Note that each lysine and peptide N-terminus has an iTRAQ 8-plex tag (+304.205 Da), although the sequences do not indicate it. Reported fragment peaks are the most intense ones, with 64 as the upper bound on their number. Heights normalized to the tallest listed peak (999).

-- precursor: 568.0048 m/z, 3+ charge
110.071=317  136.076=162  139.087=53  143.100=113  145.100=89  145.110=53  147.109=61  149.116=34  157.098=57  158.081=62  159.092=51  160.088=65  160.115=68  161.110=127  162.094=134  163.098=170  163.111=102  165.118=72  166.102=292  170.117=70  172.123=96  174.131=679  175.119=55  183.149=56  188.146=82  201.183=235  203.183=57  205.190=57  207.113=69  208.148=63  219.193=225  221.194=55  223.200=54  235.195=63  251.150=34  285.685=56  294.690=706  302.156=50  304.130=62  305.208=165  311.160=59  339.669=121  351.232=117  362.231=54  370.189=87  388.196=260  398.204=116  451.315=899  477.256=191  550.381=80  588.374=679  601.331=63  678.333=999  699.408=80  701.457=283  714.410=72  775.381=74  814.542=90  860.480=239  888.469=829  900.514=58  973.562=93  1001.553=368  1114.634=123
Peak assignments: 451.315 -> y1+ +K, 588.374 -> y2+ +H, 294.690 -> y2++, 701.457 -> y3+ +I, 351.232 -> y3++, 814.542 -> y4+ +I, 362.231 -> b1+ +G, 477.256 -> b2+ +D, 678.333 -> b5+ +SGG, 775.381 -> b6+ +P, 888.469 -> b7+ +L, 1001.553 -> b8+ +I, 1114.634 -> b9+ +I, 973.562 -> a8+, 251.150 -> IH internal, 110.071 -> immonium H, 305.208 -> whole tag
Top candidate: GDSGGPLIIHK
Assignment confidence: high, 99%
Elemental formula: C62[13C]14H128N20[15N]2O21 | Error: -6.4 ppm | Bond coverage: 8 of 10 | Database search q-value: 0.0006 | Protein match: Complement factor B (CFB, P81187)

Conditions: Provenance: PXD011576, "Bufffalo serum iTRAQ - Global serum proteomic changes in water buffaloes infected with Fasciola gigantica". Taxon: Bos taurus. Sample conditions: material: serum; extract: abundant protein depletion (ProteoMiner), tryptic peptides. Cleavage enzyme: trypsin. Fragmentation was carried out by HCD, with LTQ Orbitrap as the instrument.